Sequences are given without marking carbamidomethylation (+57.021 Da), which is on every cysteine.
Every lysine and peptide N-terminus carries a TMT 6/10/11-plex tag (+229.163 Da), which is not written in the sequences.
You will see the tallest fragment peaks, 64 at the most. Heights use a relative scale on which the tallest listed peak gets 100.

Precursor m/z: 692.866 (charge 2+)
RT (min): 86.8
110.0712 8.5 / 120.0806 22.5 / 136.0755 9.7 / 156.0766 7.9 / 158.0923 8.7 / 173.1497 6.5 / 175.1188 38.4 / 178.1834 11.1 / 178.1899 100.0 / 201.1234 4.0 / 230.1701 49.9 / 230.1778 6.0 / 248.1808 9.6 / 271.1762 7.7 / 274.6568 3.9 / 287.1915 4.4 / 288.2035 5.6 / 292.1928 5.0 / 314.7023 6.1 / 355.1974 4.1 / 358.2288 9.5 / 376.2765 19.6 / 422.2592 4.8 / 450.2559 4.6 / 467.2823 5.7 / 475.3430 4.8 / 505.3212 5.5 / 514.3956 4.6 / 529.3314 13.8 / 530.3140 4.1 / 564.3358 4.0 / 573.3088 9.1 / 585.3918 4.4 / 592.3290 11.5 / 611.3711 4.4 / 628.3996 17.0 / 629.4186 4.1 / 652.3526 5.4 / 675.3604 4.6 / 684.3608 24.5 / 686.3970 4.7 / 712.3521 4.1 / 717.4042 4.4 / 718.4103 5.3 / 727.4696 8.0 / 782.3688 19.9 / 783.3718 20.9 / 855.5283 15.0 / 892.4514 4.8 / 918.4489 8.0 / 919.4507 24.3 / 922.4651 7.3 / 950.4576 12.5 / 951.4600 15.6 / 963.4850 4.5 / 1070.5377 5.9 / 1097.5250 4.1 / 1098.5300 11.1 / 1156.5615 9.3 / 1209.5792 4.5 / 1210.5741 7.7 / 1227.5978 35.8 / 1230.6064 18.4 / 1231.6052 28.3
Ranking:
* GYW[Dioxidation]GGPAFLR, 0.90
Formula: C63[13C]4H94N15[15N]O16
Share of listed intensity explained: 29%
Backbone bonds with an ion: 7 of 9
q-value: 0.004
Stretches of unproven order: P6-A7
Annotated peaks:
110.0712 8.5 unassigned / 120.0806 22.5 Imm-F / 136.0755 9.7 Imm-Y / 156.0766 7.9 unassigned / 158.0923 8.7 y1-NH3 / 173.1497 6.5 unassigned / 175.1188 38.4 y1 / 178.1834 11.1 unassigned / 178.1899 100.0 unassigned / 201.1234 4.0 unassigned / 230.1701 49.9 intact tag / 230.1778 6.0 unassigned / 248.1808 9.6 unassigned / 271.1762 7.7 y2-NH3 / 274.6568 3.9 unassigned / 287.1915 4.4 b1 / 288.2035 5.6 y2 / 292.1928 5.0 unassigned / 314.7023 6.1 unassigned / 355.1974 4.1 unassigned / 358.2288 9.5 unassigned / 376.2765 19.6 unassigned / 422.2592 4.8 a2 / 450.2559 4.6 b2 / 467.2823 5.7 unassigned / 475.3430 4.8 unassigned / 505.3212 5.5 unassigned / 514.3956 4.6 unassigned / 529.3314 13.8 unassigned / 530.3140 4.1 unassigned / 564.3358 4.0 unassigned / 573.3088 9.1 unassigned / 585.3918 4.4 unassigned / 592.3290 11.5 unassigned / 611.3711 4.4 unassigned / 628.3996 17.0 unassigned / 629.4186 4.1 unassigned / 652.3526 5.4 unassigned / 675.3604 4.6 unassigned / 684.3608 24.5 unassigned / 686.3970 4.7 unassigned / 712.3521 4.1 unassigned / 717.4042 4.4 y7 / 718.4103 5.3 unassigned / 727.4696 8.0 unassigned / 782.3688 19.9 b5 / 783.3718 20.9 unassigned / 855.5283 15.0 unassigned / 892.4514 4.8 unassigned / 918.4489 8.0 y8-NH3 / 919.4507 24.3 unassigned / 922.4651 7.3 a7 / 950.4576 12.5 b7 / 951.4600 15.6 unassigned / 963.4850 4.5 unassigned / 1070.5377 5.9 unassigned / 1097.5250 4.1 b8 / 1098.5300 11.1 y9 / 1156.5615 9.3 unassigned / 1209.5792 4.5 unassigned / 1210.5741 7.7 unassigned / 1227.5978 35.8 unassigned / 1230.6064 18.4 unassigned / 1231.6052 28.3 unassigned

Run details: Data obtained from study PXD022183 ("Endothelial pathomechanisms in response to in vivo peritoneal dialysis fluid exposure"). The analysed material came from Homo sapiens. Protein cleavage by trypsin. The peptide ions were fragmented by HCD; the mass spectrometer was Q Exactive.